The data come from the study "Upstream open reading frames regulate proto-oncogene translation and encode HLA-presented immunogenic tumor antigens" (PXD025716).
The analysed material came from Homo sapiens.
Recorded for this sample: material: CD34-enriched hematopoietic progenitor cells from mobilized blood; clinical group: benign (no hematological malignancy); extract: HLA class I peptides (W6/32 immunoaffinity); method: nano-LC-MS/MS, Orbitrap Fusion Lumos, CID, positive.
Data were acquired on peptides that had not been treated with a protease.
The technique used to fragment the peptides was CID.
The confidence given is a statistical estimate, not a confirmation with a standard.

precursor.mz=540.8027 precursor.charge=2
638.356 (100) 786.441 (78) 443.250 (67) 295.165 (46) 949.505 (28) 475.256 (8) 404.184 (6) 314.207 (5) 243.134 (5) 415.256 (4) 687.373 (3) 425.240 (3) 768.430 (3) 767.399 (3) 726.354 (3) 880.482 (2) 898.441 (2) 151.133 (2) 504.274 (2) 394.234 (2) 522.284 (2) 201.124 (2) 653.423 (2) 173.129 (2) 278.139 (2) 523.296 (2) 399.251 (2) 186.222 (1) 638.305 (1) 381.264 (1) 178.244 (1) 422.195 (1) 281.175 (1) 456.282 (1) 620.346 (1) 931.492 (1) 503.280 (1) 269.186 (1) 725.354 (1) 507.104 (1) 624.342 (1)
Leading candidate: SLLEPFVYL - 99%
Mods: none
Monoisotopic mass: 1079.5903 Da
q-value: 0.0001
Protein's organism: Homo sapiens
Neutral mass: 1079.591 Da
Stretches of unproven order: S1-L2, P5-F6
Fragment assignments: y(2) at 295.165, y(3) at 394.234, y(5) at 638.356, y(6) at 767.399, y(7) at 880.482, b(2) at 201.124, b(3) at 314.207, b(4) at 443.250, b(6) at 687.373, b(7) at 786.441, b(8) at 949.505, y(4)-H2O at 523.296, b(4)-H2O at 425.240, b(7)-H2O at 768.430, b(8)-H2O at 931.492, a(2) at 173.129, a(4) at 415.256, internal LE at 243.134